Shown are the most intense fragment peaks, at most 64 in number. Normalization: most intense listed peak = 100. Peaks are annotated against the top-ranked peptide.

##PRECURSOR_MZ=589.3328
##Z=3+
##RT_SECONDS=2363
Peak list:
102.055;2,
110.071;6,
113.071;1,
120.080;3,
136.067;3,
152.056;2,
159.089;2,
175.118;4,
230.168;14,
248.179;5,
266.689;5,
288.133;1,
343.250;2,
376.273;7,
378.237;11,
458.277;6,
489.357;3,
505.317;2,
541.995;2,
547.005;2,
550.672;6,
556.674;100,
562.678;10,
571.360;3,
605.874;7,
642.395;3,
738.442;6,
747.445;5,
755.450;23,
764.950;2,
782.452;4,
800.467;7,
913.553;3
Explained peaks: y1 = 175.118, y2²⁺ = 266.689, b1 = 343.250, b2 = 458.277, b3 = 571.360, b4 = 642.395, b6 = 800.467, b7 = 913.553, y5-H3PO4²⁺ = 378.237, y10-H3PO4²⁺ = 605.874, b6-H2O = 782.452, b11-H3PO4²⁺ = 747.445, precursor-H3PO4³⁺ = 556.674, intact tag = 230.168
Proposed peptide: [+229.1629]-LDLAGTLPGS[+79.9663]K[+229.1629]R
ID confidence: very high, 99%
PTMs: a TMT 6/10/11-plex tag on the N-terminus, phosphorylation on S10 and a TMT 6/10/11-plex tag on K11
Chemical formula: C69[13C]8H135N18[15N]2O24P
Precursor mass error: -7.9 ppm
Bond coverage: 8 of 11
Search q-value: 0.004
Source protein: Proliferation marker protein Ki-67 (MKI67, P46013)
Residues: 1198-1209
Taxon: Homo sapiens
Precursor neutral mass: 1764.977 Da
Order taken from the database: G5-T6, P8-S10

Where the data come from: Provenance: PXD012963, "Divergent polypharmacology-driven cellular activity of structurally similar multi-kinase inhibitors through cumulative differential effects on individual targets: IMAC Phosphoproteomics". The sample was sourced from Homo sapiens. Sample details: strain: NCI-H1155; material: cells; health: lung cancer cell line; dose: 1 µM; time: 3 h; extract: IMAC phosphopeptide enrichment; tmt channels: DMSO vehicle, foretinib, cabozantinib (duplicates each). Protein digestion was performed with trypsin. Instrument used: Q Exactive.